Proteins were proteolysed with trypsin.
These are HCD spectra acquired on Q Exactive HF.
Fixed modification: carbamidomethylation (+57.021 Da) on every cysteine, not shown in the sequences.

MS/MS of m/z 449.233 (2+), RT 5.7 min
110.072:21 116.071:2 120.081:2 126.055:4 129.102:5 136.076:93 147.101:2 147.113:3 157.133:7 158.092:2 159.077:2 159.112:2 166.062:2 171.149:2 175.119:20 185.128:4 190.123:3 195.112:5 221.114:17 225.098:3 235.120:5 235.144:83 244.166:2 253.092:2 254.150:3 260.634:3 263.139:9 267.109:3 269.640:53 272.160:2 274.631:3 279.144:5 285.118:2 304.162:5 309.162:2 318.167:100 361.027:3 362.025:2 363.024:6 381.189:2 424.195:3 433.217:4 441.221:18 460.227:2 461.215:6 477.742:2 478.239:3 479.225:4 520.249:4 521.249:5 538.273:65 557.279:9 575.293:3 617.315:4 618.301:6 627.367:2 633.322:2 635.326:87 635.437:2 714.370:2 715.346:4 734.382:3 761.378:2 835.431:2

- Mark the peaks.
  175.119 [y1+], 304.162 [y2+], 441.221 [y3+], 538.273 [y4+], 269.640 [y4++], 635.326 [y5+], 318.167 [y5++], 263.139 [b2+], 158.092 [y1-NH3+], 424.195 [y3-NH3+], 521.249 [y4-NH3+], 260.634 [y4-H2O++], 617.315 [y5-H2O+], 618.301 [y5-NH3+], 309.162 [y5-H2O++], 235.144 [a2+], 195.112 [internal PP], 235.120 [internal PH], 267.109 [internal HE], 461.215 [internal PPHE], 110.072 [Imm-H], 136.076 [Imm-Y]

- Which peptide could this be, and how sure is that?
  YVPPHER
Confidence: 0.99

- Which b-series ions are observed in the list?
  b2.